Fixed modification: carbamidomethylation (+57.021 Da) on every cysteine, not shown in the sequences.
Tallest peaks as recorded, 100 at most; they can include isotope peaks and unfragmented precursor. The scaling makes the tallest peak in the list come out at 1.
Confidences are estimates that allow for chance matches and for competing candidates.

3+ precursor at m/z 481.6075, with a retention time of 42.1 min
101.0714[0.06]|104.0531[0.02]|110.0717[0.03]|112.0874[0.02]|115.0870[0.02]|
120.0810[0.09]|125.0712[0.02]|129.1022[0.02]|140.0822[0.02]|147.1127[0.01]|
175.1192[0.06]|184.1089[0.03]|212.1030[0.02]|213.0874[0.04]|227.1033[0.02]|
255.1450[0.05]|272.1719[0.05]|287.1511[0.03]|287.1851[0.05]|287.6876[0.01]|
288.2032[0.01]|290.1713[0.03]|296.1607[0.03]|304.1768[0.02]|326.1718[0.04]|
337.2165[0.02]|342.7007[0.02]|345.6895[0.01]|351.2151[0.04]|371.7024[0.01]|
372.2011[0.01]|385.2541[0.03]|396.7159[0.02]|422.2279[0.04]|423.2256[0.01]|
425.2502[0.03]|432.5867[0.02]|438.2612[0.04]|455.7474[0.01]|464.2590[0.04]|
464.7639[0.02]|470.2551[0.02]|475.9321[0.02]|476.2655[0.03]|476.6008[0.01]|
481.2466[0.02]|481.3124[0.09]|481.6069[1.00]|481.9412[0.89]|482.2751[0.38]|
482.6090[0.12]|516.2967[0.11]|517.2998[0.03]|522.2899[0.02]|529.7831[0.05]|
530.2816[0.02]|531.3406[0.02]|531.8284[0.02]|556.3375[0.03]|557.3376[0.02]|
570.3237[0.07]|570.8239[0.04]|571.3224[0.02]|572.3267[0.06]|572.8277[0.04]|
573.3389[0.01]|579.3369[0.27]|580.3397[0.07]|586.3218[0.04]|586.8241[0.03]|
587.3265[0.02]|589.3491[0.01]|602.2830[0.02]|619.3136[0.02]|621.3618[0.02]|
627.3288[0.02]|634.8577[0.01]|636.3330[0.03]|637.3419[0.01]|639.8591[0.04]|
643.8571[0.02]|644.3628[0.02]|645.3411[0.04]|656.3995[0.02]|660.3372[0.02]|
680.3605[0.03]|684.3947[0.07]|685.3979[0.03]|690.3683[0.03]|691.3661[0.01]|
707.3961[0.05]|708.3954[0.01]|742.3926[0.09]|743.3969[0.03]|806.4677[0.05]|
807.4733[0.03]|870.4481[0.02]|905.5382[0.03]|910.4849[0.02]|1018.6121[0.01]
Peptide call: FRIRQPEMIPR
Assignment confidence: 99%
Cleavages seen: 9 of 10; Source protein: MORC family CW-type zinc finger protein 3 (MORC3, Q14149); Protein positions: 474-484; Taxon: Homo sapiens; Observed mass: 1441.801 Da; Residues whose order the peaks leave open: I3-R4
Interpreted peaks:
precursor^3+: 481.6069
precursor^3+ M+1: 481.9412
precursor^3+ M+2: 482.2751
precursor^3+ M+3: 482.6090
y4: 516.2967
imm. F: 120.0810
y6: 742.3926
y9^2+: 570.3237
b5-NH3: 684.3947
y1: 175.1192
imm. Q: 101.0714
y2: 272.1719
b4^2+: 287.1851
y2-NH3: 255.1450
b8^2+: 529.7831
b9^2+: 586.3218
b7^2+: 464.2590
y9^2+ M+1: 570.8239
y5: 645.3411
b5^2+: 351.2151
y10-NH3^2+: 639.8591
b2-NH3: 287.1511
b4-NH3: 556.3375
b5-NH3 M+1: 685.3979
y6 M+1: 743.3969
y3: 385.2541
precursor-NH3^3+ M+1: 476.2655
b9^2+ M+1: 586.8241
y4 M+1: 517.2998
b8^2+ M+1: 530.2816
y5-H2O: 627.3288
imm. R-NH3: 112.0874
precursor-NH3^3+: 475.9321
b9^2+ M+2: 587.3265
b7-NH3: 910.4849
b5-NH3^2+: 342.7007
b7^2+ M+1: 464.7639
y10^3+: 432.5867
internal PE: 227.1033
b2: 304.1768
y9^2+ M+2: 571.3224
b4-NH3 M+1: 557.3376
imm. M: 104.0531
y7: 870.4481
precursor-NH3^3+ M+2: 476.6008
y6^2+: 371.7024
b10^2+: 634.8577
b7-NH3^2+: 455.7474
b4^2+ M+1: 287.6876

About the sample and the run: This one is from Homo sapiens. Sample conditions: strain: U2OS; treatment: hydroxyurea; time: 2 h; extract: His10-SUMO-2 conjugate purification (denaturing). Digestion was done with trypsin. Peptides were fragmented with HCD.